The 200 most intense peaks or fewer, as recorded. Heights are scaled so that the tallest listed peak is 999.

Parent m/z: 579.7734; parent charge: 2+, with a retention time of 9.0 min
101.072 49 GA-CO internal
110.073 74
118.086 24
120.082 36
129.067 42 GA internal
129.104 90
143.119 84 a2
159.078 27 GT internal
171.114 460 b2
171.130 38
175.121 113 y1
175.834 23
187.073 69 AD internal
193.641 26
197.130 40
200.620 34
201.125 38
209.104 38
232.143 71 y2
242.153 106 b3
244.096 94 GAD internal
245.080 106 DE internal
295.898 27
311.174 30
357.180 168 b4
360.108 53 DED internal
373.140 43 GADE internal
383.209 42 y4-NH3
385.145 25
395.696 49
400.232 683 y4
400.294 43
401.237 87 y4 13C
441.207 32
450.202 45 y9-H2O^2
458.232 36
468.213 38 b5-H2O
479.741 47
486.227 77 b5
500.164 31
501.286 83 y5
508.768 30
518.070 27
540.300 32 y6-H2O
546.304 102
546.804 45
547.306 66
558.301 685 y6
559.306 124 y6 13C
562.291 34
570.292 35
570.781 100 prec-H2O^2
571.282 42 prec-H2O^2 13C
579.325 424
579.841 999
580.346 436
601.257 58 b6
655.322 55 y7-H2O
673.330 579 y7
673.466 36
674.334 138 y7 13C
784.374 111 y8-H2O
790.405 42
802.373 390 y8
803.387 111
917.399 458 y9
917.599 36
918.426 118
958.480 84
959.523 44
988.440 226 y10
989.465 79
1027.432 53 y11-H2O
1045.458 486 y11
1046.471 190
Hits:
1) LGADEDGTPAGR (probable)
PTMs: none
Calculated monoisotopic mass: 1157.5313 Da
Precursor error: +0.8 ppm
Matched intensity: 62%
Bond coverage: 10 of 11
Protein: Transglycosylase (C3Y92_01865, A0A4P6HI65)
Residues: 63-74
Measured neutral mass: 1157.532 Da

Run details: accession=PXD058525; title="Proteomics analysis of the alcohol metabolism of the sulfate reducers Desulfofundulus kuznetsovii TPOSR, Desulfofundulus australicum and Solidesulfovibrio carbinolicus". Conditions of this sample: material: cells; genotype: wild type; treatment: electron donor: ethanol; dose: 20 mM; medium: sulfate basal medium with cobalt and vitamin B12; time: mid-exponential phase. Digestion of the proteins employed trypsin. Which instrument and fragmentation? Orbitrap Exploris 480 and HCD.